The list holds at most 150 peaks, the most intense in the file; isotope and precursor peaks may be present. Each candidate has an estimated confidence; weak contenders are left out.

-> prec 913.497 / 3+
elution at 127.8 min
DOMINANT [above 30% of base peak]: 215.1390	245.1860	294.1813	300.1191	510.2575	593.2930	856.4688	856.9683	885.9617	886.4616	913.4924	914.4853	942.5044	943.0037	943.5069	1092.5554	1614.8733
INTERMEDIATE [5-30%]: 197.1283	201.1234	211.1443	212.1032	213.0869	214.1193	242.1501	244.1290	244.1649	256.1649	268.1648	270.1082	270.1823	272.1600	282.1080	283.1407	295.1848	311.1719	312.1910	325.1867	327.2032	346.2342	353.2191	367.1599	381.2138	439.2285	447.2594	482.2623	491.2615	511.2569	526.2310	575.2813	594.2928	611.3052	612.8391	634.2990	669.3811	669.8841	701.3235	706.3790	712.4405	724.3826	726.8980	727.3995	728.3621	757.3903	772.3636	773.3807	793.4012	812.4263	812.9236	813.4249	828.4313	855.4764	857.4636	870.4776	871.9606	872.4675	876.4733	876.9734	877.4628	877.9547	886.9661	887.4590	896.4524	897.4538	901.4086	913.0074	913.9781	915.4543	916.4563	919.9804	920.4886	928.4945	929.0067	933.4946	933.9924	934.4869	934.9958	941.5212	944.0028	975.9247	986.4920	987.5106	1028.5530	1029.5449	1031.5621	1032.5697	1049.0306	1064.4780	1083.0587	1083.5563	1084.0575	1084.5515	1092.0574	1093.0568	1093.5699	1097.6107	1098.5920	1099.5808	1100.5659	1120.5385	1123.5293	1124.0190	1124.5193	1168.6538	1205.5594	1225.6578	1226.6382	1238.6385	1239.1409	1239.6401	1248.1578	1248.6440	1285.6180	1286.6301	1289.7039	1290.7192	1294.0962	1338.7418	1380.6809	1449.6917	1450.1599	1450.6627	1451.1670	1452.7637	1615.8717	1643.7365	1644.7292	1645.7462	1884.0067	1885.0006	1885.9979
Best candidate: IKYTGGAHISPVIDGNFLPDSPITLL (0.90)
PTMs: none
Matched intensity: 48%
Backbone bonds with an ion: 12 of 25
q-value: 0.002
From protein: Carboxylic ester hydrolase (NEMVEDRAFT_v1g31599, A7RN07)
Position in protein: 265-290
Species: Nematostella vectensis
Observed mass: 2737.469 Da
Cleavage: one end was not made by the enzyme
What each peak is:
- y2, 245.1860
- internal PDS-H2O, 282.1080
- internal PIT-H2O, 294.1813
- internal PIT-H2O+i, 295.1848
- internal PDS, 300.1191
- internal PIT, 312.1910
- y3, 346.2342
- internal PVIDG, 482.2623
- internal PDSPI, 510.2575
- internal PDSPI+i, 511.2569
- internal PDSPIT, 611.3052
- b12(2+), 612.8391
- b13(2+), 669.3811
- b13(2+)+i, 669.8841
- b14(2+), 726.8980
- b14(2+)+i, 727.3995
- b16(2+), 812.4263
- b16(2+)+i, 812.9236
- b16(2+)+2i, 813.4249
- b8, 828.4313
- y8, 855.4764
- b17(2+), 885.9617
- b17(2+)+i, 886.4616
- b17(2+)+2i, 886.9661
- precursor(3+), 913.4924
- b18-H2O(2+), 933.4946
- b18-NH3(2+), 933.9924
- b18-NH3(2+)+i, 934.4869
- b18-NH3(2+)+2i, 934.9958
- b9, 941.5212
- b18(2+), 942.5044
- b18(2+)+i, 943.0037
- b18(2+)+2i, 943.5069
- b18(2+)+3i, 944.0028
- b10, 1028.5530
- b21-H2O(2+), 1083.0587
- b21-NH3(2+), 1083.5563
- b21-NH3(2+)+i, 1084.0575
- b21-NH3(2+)+2i, 1084.5515
- b21(2+), 1092.0574
- b21(2+)+i, 1092.5554
- b21(2+)+2i, 1093.0568
- y10-H2O, 1097.6107
- b24-H2O(2+), 1238.6385
- b24-H2O(2+)+i, 1239.1409
- b24-H2O(2+)+2i, 1239.6401
- b18, 1884.0067
- b18+i, 1885.0006
- b18+2i, 1885.9979

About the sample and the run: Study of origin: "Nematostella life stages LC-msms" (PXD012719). Sample: Nematostella vectensis. The peptides come from proteins digested with trypsin. Data were collected with HCD fragmentation on Q Exactive.